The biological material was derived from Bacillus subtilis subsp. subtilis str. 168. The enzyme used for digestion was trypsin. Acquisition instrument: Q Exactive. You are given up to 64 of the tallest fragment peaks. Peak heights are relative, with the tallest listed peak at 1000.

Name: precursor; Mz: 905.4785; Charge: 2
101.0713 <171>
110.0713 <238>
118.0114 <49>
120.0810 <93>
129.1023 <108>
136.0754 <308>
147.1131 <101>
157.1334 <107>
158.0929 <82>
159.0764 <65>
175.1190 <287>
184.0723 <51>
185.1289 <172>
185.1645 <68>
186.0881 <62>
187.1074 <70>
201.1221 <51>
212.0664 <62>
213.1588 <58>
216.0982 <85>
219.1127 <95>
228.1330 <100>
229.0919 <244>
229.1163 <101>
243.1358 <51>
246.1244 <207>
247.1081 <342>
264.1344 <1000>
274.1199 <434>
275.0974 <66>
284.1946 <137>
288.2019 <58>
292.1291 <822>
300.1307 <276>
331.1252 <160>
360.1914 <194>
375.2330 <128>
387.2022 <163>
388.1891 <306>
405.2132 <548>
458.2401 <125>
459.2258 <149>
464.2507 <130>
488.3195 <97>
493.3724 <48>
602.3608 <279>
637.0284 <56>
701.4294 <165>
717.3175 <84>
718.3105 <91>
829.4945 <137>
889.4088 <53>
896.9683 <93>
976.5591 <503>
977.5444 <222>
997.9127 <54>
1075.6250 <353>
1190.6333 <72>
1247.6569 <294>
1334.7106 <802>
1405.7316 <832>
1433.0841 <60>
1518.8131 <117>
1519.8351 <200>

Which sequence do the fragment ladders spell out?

The precursor, m/z 905.4785 with charge state 2+, has neutral mass 1808.942 Da.

y-ion series, C-terminus onward, starting at 19.018 (water plus a proton):
y1 175.1190: +156.1012 = R
y2 288.2019: +113.0829 = L/I
y3 375.2330: +87.0311 = S
y4 488.3195: +113.0865 = L/I
y5 602.3608: +114.0413 = N
y6 701.4294: +99.0686 = V
y7 829.4945: +128.0651 = Q
y8 976.5591: +147.0646 = F
y9 1075.6250: +99.0659 = V
y10 1190.6333: +115.0083 = D
y11 1247.6569: +57.0236 = G
y13 1405.7316: +158.0747 = a gap (could be A + S, or G + T, in either order)
y14 1518.8131: +113.0815 = L/I
Interval from the last y ion to the full peptide (MH+): 291.14 = a gap (could be Q + Y, in either order)

b ladder as read from the N-terminus, with a proton (1.007) as the base:
b2 292.1291: +291.1218 = a gap (could be Q + Y, in either order)
b3 405.2132: +113.0841 = L/I

These steps get as far as <291.1218>L<158.0747>GDVFQVNLSLR, leaving the gaps open. L = Leu or Ile.

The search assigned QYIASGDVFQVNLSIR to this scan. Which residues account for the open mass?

QY weighs 291.122, for the gap of 291.1218.
AS weighs 158.069, for the gap of 158.0747.
The whole peptide comes to 1808.942 Da, against 1808.942 measured.

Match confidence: 0.99
Peak annotations:
* 101.0713 = a1
* 120.0810 = imm. F
* 136.0754 = imm. Y
* 157.1334 = int IA-CO
* 158.0929 = y1-NH3
* 159.0764 = int AS
* 175.1190 = y1
* 185.1289 = int IA
* 201.1221 = int LS
* 216.0982 = int ASG
* 228.1330 = int QV
* 264.1344 = a2
* 274.1199 = b2-H2O
* 275.0974 = b2-NH3
* 288.2019 = y2
* 292.1291 = b2
* 331.1252 = int ASGD
* 375.2330 = y3
* 387.2022 = b3-H2O
* 388.1891 = b3-NH3
* 405.2132 = b3
* 458.2401 = b4-H2O
* 459.2258 = b4-NH3
* 488.3195 = y4
* 602.3608 = y5
* 701.4294 = y6
* 717.3175 = b7-H2O
* 718.3105 = b7-NH3
* 829.4945 = y7
* 896.9683 = precursor-NH3++
* 976.5591 = y8
* 1075.6250 = y9
* 1190.6333 = y10
* 1247.6569 = y11
* 1334.7106 = y12
* 1405.7316 = y13
* 1518.8131 = y14